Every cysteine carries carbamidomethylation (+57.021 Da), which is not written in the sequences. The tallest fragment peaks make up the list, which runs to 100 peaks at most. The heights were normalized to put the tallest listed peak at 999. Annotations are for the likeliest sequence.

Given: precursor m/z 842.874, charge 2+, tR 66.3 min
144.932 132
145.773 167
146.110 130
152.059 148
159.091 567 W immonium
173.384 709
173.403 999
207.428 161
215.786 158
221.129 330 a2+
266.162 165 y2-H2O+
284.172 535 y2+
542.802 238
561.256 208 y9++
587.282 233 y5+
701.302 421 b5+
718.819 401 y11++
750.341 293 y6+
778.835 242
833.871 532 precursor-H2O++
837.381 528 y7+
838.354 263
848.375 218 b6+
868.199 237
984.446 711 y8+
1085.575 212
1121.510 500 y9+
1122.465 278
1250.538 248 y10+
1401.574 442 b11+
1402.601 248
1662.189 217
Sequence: TFWEHFSYSTDHK (confidence 0.99)
Modifications: none; Cleavages seen: 8 of 12; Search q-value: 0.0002; Source protein: Cytochrome c oxidase subunit 1 (ctaD2, A0A0D8FS82)

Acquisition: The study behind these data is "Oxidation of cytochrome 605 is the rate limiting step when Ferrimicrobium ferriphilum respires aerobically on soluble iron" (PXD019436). Species: Ferrimicrobium acidiphilum DSM 19497. Experimental condition: run type: fraction series; strain: DSM 19497; material: cells; fraction: basic reverse phase fraction 01. The protease here was trypsin. MS/MS on Orbitrap Fusion, fragmentation by HCD.